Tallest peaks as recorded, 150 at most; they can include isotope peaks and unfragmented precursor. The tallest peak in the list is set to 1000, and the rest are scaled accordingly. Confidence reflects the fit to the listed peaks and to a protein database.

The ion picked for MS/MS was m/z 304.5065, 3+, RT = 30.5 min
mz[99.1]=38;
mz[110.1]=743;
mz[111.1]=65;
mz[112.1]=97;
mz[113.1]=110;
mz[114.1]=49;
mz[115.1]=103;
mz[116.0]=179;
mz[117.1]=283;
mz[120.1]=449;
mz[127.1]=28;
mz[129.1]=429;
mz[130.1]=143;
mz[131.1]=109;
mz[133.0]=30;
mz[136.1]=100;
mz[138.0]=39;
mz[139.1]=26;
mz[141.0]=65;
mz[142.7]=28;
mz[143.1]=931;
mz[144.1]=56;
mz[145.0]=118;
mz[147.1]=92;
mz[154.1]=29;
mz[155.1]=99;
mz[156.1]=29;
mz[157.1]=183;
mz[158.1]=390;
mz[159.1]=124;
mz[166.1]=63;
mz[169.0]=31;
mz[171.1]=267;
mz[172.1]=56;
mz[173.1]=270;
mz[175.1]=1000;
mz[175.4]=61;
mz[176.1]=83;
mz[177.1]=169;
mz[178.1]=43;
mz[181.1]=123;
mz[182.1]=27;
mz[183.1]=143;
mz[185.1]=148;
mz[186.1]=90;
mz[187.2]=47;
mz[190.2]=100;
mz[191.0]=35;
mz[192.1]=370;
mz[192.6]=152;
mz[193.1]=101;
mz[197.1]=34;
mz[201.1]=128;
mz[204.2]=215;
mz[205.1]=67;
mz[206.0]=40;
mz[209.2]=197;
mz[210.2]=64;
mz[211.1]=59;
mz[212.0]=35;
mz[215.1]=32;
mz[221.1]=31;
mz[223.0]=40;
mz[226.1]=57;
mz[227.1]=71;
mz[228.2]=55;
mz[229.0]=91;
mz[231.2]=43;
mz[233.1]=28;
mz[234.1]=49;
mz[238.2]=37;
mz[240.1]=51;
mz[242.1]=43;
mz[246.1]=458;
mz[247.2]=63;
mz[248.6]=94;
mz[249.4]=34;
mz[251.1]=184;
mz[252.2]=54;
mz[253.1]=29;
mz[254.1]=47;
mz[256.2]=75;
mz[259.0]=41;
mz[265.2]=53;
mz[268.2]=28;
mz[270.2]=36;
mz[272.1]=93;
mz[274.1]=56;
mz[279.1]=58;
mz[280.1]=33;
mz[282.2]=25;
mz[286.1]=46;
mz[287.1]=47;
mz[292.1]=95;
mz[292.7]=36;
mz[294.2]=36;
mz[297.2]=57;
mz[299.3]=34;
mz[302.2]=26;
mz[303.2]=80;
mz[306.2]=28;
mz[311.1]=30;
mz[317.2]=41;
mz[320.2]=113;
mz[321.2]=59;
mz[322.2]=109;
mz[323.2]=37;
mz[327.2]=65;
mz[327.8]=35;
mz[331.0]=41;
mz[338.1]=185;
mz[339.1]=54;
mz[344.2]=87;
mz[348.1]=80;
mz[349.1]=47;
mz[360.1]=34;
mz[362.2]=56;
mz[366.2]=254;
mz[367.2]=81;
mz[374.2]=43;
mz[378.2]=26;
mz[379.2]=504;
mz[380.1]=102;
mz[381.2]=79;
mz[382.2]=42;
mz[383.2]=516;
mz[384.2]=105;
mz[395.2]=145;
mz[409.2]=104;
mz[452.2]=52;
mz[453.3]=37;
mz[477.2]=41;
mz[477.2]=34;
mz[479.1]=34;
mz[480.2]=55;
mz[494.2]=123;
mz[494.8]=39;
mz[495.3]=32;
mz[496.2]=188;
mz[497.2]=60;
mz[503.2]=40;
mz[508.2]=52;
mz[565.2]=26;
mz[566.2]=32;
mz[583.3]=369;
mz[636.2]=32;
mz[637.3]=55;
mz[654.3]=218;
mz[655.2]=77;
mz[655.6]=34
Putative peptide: SGLASLHAR
Assignment confidence: 0.99
PTMs: none
Molecular formula: C38H66N14O12
Calculated mass: 910.4985 Da
Mass error: -0.9 ppm
Protein's organism: Escherichia coli
Precursor neutral mass: 910.498 Da
Order taken from the database: S1-G2
Peaks accounted for: 175.1: y1 | 246.1: y2 | 383.2: y3 | 192.1: y3++ | 496.2: y4 | 248.6: y4++ | 583.3: y5 | 292.1: y5++ | 654.3: y6 | 145.0: b2 | 157.1: y1-H2O | 158.1: y1-NH3 | 229.0: y2-NH3 | 366.2: y3-NH3 | 110.1: imm. H | 367.2: y3-NH3 M+1 | 497.2: y4 M+1 | 655.2: y6 M+1

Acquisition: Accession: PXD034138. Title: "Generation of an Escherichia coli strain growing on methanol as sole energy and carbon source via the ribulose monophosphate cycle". This sample is of Escherichia coli origin. The study compares the proteome of an ancestral methanol-dependent Escherichia coli strain (BW25113 ΔfrmA ΔtpiA expressing mdh, hps and phi) grown on methanol plus pyruvate with that of an evolved synthetic methylotroph grown on methanol alone. Five biological replicate cultures per strain were harvested at mid-exponential phase and analysed by label-free proteomics. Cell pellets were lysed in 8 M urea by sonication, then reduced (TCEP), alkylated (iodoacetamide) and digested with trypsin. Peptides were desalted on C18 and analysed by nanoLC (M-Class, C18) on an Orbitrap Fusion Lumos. Experimental condition: material: cells. The peptides come from proteins digested with trypsin. Source instrument: Orbitrap Fusion Lumos. Fragments were measured at unit resolution, so match them within 0.5 m/z.